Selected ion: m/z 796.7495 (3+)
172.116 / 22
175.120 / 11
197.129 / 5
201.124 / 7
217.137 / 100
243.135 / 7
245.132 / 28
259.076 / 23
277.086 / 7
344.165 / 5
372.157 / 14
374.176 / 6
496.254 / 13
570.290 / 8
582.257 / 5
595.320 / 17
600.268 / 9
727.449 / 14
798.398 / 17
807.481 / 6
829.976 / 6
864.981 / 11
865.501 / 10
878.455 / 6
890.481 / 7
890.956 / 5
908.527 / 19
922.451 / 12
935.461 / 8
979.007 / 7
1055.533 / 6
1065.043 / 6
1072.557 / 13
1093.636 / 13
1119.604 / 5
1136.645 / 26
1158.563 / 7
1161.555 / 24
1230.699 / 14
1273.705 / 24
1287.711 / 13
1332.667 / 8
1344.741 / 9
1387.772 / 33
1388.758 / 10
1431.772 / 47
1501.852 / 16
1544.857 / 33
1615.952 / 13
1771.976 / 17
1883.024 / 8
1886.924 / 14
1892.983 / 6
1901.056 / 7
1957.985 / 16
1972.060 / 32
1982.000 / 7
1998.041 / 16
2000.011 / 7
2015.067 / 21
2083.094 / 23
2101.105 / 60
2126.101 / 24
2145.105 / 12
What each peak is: none
Sequence: no reliable match

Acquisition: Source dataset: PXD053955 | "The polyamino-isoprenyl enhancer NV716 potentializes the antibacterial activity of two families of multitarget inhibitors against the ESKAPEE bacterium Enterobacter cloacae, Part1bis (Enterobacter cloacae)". Source species: Enterobacter cloacae. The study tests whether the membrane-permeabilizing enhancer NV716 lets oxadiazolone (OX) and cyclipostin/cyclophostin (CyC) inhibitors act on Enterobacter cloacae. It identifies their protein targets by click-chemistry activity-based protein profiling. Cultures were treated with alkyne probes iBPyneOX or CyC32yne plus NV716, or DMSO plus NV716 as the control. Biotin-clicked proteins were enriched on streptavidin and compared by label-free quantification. The proteins had been digested by trypsin. Analysis was carried out on Q Exactive Plus. Note that fragments of known charge are reported as if singly charged.